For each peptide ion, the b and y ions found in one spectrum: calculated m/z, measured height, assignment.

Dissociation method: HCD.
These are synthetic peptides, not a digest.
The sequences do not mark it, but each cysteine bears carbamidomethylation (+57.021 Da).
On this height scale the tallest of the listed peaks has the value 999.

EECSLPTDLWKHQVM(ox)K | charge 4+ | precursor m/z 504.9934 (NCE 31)
147.113 110 y1
259.092 80 b2
294.148 110 y2
329.671 60 y5++
393.217 80 y3
393.718 30 y6++
419.123 70 b3
466.911 869 y11+++
486.758 170 y7++
504.606 100 y12+++
506.155 130 b4
521.275 90 y4
543.300 250 y8++
586.960 70 y14+++
600.813 320 y9++
619.239 50 b5
651.337 400 y10++
658.334 250 y5
699.864 999 y11++
756.406 40 y12++
786.429 80 y6
972.508 90 y7

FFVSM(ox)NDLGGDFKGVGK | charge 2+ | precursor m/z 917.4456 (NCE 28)
147.113 136 y1
204.134 500 y2
295.144 999 b2
303.203 45 y3
360.224 454 y4
394.213 182 b3
488.319 136 y5
635.388 363 y6
720.843 409 y14++
750.414 91 y7
770.377 272 y15++
807.436 136 y8
844.393 136 b16++
857.350 45 b7
864.457 500 y9
977.541 318 y10
1092.568 136 y11
1206.611 227 y12
1353.647 45 y13
1440.679 182 y14

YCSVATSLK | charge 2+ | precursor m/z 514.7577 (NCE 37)
147.113 300 y1
260.197 250 y2
324.101 240 b2
347.229 460 y3
411.133 50 b3
448.277 440 y4
519.314 689 y5
618.382 240 y6
705.414 999 y7
865.445 390 y8

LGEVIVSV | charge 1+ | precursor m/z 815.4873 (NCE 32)
205.118 30 y2
300.155 270 b3
304.187 20 y3
399.224 999 b4
417.271 10 y4
512.308 539 b5
611.376 180 b6
698.408 40 b7

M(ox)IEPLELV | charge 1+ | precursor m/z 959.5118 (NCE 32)
118.086 60 y1
231.170 50 y2
261.127 679 b2
360.213 80 y3
390.169 999 b3
473.297 30 y4
487.222 170 b4
570.350 929 y5
600.306 220 b5
699.392 70 y6
729.349 240 b6
842.433 140 b7